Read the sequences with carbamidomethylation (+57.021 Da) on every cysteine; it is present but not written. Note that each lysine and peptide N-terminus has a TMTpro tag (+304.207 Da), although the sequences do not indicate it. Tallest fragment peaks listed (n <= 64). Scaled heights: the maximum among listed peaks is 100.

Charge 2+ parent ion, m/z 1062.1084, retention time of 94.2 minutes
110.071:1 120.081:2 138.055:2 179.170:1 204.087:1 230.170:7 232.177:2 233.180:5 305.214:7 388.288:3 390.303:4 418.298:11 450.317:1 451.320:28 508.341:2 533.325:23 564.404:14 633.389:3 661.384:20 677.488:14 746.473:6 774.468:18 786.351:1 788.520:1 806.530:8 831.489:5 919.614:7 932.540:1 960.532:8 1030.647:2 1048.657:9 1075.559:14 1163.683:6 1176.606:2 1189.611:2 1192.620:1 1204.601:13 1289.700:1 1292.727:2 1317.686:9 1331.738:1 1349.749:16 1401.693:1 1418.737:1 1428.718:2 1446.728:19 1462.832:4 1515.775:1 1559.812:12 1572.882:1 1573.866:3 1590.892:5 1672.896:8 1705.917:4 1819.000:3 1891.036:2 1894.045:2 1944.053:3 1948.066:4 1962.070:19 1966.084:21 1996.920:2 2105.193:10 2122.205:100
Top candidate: LDQIGEDELELLK (very strong)
Mods: only the fixed ones | Formula: C82[13C]14H161N17[15N]4O31 | Share of listed intensity explained: 61% | Bonds covered: 12 of 12 | Source protein: Thioredoxin domain-containing protein 9 (Txndc9, Q8K581) | Location: 36-48 | Observed mass: 2122.202 Da | Order taken from the database: none
Assignments: y1 451.32, y2 564.40, y3 677.49, y4 806.53, y5 919.61, y6 1048.66, y7 1163.68, y8 1292.73, y9 1349.75, y10 1462.83, y11 1590.89, y12 1705.92, b1 418.30, b2 533.33, b3 661.38, b4 774.47, b5 831.49, b6 960.53, b7 1075.56, b8 1204.60, b9 1317.69, b10 1446.73, b11 1559.81, b12 1672.90, y4-H2O 788.52, y6-H2O 1030.65, y9-H2O 1331.74, y11-H2O 1572.88, y11-NH3 1573.87, b10-H2O 1428.72, a1 390.30, a3 633.39, a4 746.47, a6 932.54, a8 1176.61, a10 1418.74, tag ion 305.21

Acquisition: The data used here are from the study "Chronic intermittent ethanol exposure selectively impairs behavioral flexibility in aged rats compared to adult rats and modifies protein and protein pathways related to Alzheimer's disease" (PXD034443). The sample under study is from Rattus norvegicus. Protein digestion was performed with trypsin. Mass spectrometer: Q Exactive HF.